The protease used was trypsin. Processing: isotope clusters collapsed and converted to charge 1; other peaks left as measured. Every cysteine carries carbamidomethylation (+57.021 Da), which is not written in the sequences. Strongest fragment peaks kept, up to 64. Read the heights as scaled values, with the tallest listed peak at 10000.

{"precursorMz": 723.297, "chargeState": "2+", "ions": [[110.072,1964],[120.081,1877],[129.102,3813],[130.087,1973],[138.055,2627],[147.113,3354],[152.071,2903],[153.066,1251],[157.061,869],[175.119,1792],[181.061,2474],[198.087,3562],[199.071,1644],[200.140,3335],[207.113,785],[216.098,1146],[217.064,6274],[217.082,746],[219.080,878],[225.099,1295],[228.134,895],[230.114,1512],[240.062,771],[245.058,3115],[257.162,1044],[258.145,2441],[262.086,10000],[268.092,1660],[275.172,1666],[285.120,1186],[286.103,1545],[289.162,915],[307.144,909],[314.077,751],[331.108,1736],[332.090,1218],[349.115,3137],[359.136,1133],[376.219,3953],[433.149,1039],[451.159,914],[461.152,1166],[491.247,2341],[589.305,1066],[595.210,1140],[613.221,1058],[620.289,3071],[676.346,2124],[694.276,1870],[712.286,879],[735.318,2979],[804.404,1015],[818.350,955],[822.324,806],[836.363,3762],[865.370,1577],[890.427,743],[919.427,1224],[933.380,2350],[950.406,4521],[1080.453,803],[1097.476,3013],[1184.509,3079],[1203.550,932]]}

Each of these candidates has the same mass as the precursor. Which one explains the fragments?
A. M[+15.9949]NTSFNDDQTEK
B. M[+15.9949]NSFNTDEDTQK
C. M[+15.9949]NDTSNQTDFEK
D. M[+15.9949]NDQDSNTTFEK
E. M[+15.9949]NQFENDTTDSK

Best fit: B
Matched b and y ions by option: 5 for A, 12 for B, 3 for C, 3 for D and 3 for E.

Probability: 99%
Annotated peaks: 262.086 (b2), 950.406 (y8), 376.219 (y3), 129.102 (y1-H2O), 836.363 (y7), 198.087 (b2-CH4SO), 147.113 (y1), 349.115 (b3), 245.058 (b2-NH3), 1184.509 (y10), 620.289 (y5), 1097.476 (y9), 735.318 (y6), 258.145 (y2-NH3), 933.380 (y8-NH3), 491.247 (y4), 130.087 (y1-NH3), 120.081 (Imm-F), 331.108 (b3-H2O), 275.172 (y2), 199.071 (internal-TD-H2O), 230.114 (internal-TQ), 332.090 (b3-NH3), 285.120 (b3-CH4SO), 461.152 (internal-TDED), 216.098 (internal-NT), 257.162 (y2-H2O), 818.350 (y7-H2O), 1080.453 (y9-NH3), 217.082 (internal-TD)